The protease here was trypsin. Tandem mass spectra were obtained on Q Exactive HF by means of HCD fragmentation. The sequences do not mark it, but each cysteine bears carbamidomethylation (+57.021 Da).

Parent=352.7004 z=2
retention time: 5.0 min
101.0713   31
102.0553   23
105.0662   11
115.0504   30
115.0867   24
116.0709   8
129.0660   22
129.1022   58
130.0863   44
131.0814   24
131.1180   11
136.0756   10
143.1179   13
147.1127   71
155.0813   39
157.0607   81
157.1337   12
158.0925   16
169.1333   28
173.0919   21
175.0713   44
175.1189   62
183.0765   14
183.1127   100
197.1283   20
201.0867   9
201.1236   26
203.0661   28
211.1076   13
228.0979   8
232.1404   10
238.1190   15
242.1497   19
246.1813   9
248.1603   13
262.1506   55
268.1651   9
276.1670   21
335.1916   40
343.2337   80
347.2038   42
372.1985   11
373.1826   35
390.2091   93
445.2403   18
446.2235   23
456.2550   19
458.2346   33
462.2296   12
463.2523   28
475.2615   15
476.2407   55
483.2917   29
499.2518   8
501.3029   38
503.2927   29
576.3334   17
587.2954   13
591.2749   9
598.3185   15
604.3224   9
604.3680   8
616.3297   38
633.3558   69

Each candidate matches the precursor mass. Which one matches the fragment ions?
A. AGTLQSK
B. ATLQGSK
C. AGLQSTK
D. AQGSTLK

AGLQSTK, listed as C. Matching b and y ions: 4 for A, 3 for B, 8 for C and 2 for D.

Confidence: 99%
Matched peaks: 101.07: a2, 129.07: b2, 129.10: y1-18, 130.09: y1-17, 147.11: y1, 242.15: b3, 248.16: y2, 335.19: y3, 445.24: y4-18, 446.22: y4-17, 463.25: y4, 576.33: y5, 616.33: y6-17, 633.36: y6